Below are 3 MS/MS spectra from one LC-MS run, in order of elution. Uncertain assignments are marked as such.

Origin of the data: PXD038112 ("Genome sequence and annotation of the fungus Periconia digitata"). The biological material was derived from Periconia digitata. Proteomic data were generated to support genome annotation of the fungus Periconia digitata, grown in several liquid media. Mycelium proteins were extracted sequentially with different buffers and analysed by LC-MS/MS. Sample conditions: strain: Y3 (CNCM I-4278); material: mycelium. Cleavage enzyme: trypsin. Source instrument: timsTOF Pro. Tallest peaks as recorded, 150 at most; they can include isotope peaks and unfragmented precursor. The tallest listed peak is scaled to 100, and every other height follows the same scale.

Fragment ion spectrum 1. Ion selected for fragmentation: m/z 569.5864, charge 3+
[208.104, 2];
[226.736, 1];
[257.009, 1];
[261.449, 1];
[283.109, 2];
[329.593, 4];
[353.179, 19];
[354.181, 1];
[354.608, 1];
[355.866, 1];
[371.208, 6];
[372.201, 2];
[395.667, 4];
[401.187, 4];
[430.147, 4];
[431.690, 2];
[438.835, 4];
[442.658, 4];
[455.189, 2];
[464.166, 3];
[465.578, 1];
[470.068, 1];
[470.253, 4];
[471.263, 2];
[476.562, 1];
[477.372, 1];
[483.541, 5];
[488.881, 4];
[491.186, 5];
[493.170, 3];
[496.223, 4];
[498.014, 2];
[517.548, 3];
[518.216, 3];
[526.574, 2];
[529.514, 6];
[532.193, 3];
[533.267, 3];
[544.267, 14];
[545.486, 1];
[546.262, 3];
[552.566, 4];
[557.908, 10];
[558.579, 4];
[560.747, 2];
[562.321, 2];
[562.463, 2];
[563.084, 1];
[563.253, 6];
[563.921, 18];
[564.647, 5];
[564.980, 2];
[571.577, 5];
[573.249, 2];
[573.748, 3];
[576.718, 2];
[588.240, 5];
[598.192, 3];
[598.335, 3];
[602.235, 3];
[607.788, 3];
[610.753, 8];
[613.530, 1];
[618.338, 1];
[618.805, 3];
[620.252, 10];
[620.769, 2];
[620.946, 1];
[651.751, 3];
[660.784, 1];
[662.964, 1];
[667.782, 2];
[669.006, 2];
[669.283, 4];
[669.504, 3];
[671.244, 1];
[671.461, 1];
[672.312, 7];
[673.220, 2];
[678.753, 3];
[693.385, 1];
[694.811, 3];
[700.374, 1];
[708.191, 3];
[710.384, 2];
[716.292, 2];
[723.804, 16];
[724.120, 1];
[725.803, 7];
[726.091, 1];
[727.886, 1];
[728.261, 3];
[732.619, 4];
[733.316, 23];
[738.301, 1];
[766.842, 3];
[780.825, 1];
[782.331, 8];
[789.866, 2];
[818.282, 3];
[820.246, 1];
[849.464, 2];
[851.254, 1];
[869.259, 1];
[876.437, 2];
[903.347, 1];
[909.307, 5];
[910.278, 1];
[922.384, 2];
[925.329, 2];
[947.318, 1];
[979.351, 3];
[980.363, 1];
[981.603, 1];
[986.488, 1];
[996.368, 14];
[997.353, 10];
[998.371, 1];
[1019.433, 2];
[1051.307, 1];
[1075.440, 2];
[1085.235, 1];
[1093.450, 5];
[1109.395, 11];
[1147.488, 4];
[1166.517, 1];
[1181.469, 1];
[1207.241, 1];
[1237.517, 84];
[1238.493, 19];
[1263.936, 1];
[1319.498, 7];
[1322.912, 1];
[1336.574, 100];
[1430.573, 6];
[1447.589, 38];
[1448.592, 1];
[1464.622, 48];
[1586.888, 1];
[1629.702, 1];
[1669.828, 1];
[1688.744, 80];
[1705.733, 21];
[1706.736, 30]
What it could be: none found

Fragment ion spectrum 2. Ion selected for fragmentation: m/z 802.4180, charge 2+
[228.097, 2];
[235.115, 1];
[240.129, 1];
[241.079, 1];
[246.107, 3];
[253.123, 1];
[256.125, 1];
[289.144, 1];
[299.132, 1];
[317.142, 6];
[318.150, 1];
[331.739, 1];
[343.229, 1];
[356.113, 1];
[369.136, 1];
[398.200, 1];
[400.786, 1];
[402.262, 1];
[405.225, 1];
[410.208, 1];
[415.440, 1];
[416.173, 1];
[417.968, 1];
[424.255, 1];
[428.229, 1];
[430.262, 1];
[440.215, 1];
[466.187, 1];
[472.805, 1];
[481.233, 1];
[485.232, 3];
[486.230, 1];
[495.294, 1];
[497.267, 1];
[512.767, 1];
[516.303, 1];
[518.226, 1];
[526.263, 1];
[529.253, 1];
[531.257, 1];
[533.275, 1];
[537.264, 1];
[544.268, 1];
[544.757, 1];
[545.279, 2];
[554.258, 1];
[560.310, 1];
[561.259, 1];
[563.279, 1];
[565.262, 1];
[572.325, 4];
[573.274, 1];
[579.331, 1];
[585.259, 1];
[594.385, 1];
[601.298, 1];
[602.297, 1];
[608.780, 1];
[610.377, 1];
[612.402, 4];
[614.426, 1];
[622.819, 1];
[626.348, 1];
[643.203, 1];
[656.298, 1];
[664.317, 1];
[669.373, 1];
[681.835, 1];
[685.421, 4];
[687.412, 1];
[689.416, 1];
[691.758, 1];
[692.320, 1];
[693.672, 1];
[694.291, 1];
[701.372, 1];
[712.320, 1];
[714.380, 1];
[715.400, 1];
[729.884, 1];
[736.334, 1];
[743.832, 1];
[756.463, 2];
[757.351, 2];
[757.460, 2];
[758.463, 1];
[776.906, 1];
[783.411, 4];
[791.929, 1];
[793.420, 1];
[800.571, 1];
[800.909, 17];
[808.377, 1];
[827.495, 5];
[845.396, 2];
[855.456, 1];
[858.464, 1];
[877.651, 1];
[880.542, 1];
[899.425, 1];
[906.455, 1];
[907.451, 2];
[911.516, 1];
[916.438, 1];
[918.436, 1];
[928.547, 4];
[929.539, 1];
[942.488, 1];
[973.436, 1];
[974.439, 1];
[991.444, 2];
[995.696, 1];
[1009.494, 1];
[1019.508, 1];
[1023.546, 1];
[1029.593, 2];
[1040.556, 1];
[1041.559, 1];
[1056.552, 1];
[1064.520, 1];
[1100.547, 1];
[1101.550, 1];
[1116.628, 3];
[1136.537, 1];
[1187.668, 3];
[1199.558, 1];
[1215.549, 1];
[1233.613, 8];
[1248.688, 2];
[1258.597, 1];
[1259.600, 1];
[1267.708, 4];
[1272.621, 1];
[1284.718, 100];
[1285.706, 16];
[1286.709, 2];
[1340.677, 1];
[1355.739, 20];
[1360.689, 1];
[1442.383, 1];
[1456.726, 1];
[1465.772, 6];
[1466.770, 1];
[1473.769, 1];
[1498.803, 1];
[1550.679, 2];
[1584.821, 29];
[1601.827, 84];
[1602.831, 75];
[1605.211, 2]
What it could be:
- HPVASAEPSDPLAALK at M+1: low, 45%
- something else: low, 55%
Peak annotations:
* 1465.772 = y15
* 612.402 = y6
* 991.444 = b10
* 545.279 = b6-H2O
* 692.320 = b7
* 1272.621 = b13
* 1023.546 = y10-NH3
* 911.516 = y9
* 405.225 = b4
* 601.298 = b12^2+
* 793.420 = parent-NH3^2+
* 973.436 = b10-H2O
* 1456.726 = b15
* 544.757 = b11^2+
* 1466.770 = y15 isotope
* 1041.559 = y10 isotope
* 235.115 = b2
* 1040.556 = y10
* 974.439 = b10-H2O isotope
* 402.262 = y4

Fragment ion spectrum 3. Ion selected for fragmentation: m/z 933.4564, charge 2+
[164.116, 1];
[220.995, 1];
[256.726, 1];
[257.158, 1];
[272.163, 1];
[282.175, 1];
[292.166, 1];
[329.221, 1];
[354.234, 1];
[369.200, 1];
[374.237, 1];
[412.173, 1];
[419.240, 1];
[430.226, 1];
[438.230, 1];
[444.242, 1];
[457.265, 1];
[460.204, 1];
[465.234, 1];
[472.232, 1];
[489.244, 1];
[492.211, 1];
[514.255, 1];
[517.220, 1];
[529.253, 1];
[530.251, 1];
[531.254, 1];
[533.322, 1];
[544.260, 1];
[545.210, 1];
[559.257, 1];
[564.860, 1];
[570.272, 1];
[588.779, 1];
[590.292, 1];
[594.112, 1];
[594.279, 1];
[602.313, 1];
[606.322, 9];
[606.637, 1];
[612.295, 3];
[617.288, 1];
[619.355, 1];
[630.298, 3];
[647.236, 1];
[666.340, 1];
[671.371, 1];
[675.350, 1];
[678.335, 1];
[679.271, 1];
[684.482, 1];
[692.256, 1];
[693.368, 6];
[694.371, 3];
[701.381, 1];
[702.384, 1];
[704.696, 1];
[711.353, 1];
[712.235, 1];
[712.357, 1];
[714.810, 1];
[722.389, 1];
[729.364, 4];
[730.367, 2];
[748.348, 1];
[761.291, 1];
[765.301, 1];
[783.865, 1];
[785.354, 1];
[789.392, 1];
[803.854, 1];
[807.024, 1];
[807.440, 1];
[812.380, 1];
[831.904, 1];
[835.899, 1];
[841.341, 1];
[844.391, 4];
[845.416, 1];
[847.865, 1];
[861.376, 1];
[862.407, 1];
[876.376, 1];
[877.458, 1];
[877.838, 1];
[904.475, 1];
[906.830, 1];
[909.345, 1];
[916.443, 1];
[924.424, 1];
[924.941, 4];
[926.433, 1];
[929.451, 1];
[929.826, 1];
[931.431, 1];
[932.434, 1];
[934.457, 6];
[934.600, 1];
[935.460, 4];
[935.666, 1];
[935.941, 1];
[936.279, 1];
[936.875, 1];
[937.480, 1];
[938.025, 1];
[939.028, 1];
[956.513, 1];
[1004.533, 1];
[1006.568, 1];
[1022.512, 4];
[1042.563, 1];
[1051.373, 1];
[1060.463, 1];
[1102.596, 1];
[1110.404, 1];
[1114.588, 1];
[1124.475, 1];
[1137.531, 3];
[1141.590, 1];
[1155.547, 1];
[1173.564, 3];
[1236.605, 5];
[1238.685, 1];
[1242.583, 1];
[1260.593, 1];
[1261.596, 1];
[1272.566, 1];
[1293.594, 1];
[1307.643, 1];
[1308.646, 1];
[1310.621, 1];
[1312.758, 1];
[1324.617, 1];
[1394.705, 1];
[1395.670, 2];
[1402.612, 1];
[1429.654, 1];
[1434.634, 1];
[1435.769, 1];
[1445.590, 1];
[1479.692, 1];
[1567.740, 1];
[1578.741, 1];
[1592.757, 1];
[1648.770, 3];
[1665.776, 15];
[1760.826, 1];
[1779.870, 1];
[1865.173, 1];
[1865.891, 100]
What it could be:
- SIVGDSAVDSELSPAYQK: high, 90%
Calculated mass: 1864.9054 Da | Cleavage: one end was not made by the enzyme
Peak annotations:
* 1865.891 = parent
* 1665.776 = y16
* 606.322 = y5
* 693.368 = y6
* 1236.605 = y11
* 729.364 = b8
* 1022.512 = y9
* 924.941 = parent-NH3^2+
* 844.391 = b9
* 630.298 = b7
* 1137.531 = y10
* 1173.564 = b12
* 612.295 = b7-H2O
* 1648.770 = y16-NH3
* 694.371 = y6 isotope
* 730.367 = b8 isotope
* 931.431 = b10
* 711.353 = b8-H2O
* 559.257 = b6
* 1760.826 = y17-H2O
* 472.232 = b5
* 1307.643 = y12
* 1261.596 = b13 isotope
* 932.434 = b10 isotope
* 1242.583 = b13-H2O
* 1260.593 = b13
* 438.230 = y3
* 675.350 = y6-H2O
* 1155.547 = b12-H2O
* 602.313 = a7
* 282.175 = b3-H2O
* 444.242 = a5
* 257.158 = y2-H2O
* 783.865 = y15^2+
* 701.381 = a8
* 1308.646 = y12 isotope
* 1060.463 = b11
* 712.357 = b8-H2O isotope
* 702.384 = a8 isotope